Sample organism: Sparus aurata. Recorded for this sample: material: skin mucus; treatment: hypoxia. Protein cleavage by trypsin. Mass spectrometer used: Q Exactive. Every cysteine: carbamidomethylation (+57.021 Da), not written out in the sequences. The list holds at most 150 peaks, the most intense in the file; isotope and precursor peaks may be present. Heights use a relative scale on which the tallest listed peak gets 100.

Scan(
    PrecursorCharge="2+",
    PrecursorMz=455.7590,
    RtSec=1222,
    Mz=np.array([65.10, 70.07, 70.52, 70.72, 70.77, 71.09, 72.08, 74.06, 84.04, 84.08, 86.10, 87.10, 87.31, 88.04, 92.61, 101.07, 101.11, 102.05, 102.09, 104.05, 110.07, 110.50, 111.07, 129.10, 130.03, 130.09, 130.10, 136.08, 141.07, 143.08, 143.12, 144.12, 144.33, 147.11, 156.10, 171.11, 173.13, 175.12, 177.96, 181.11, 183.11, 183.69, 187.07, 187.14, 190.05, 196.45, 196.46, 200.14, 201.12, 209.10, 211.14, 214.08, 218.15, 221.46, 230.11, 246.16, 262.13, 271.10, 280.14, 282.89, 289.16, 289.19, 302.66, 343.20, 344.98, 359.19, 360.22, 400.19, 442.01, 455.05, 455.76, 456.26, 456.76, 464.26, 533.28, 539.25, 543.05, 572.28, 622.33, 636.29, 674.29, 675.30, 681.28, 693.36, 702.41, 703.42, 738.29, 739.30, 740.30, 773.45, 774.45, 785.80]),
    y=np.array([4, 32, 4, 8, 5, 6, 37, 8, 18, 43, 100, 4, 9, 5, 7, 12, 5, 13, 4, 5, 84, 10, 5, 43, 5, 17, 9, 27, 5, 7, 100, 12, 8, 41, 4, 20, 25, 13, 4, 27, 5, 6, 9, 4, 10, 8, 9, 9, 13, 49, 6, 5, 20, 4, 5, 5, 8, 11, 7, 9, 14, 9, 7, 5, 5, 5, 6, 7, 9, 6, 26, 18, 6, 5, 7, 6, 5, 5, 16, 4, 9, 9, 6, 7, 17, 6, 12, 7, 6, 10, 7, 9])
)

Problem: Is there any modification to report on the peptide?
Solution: Nope.

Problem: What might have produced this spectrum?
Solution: HAAAISAAAK
Probability: 0.99

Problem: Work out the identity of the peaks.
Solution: 147.11 (y1), 218.15 (y2), 289.19 (y3), 360.22 (y4), 702.41 (y8), 773.45 (y9), 209.10 (b2), 280.14 (b3), 464.26 (b5), 622.33 (b7), 693.36 (b8), 129.10 (y1-H2O), 130.09 (y1-NH3), 200.14 (y2-H2O), 201.12 (y2-NH3), 343.20 (y4-NH3), 262.13 (b3-H2O), 533.28 (b6-H2O), 302.66 (b7-H2O^2), 181.11 (a2), 455.76 (prec^2), 230.11 (int. SAA), 84.08 (imm(K-NH3)), 86.10 (imm(L/I)), 101.11 (imm(K)), 110.07 (imm(H)), 87.10 (imm(L/I) iso1), 111.07 (imm(H) iso1), 456.26 (prec^2 iso1), 456.76 (prec^2 iso2), 703.42 (y8 iso1), 774.45 (y9 iso1)